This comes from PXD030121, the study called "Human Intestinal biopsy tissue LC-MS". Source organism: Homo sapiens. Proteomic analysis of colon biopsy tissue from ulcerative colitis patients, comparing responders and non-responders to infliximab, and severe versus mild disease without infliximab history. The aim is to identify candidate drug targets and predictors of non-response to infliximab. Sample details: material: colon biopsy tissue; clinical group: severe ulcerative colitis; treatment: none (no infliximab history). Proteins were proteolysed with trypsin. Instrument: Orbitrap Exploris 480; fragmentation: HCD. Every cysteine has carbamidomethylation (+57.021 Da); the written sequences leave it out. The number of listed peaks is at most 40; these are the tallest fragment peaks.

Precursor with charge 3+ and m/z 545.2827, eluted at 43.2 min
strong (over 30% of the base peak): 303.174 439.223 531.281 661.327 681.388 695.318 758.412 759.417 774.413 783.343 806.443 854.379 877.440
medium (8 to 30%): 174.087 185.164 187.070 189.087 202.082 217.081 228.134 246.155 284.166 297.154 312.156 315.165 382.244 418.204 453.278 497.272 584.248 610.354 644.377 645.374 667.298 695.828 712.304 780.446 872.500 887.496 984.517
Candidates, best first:
1) LDPK(+43.01)IAVAAQNCYK (more likely than not)
2) (+43.01)-LDPKIAVAAQNCYK (less likely)
The doubt is over which residue is modified.
Organism: Homo sapiens
Precursor neutral mass: 1632.826 Da
Peak annotations, taking the likeliest candidate: b4 at 497.272, y4 at 584.248, b5 at 610.354, b6 at 681.388, y5 at 712.304, y6 at 783.343, y7 at 854.379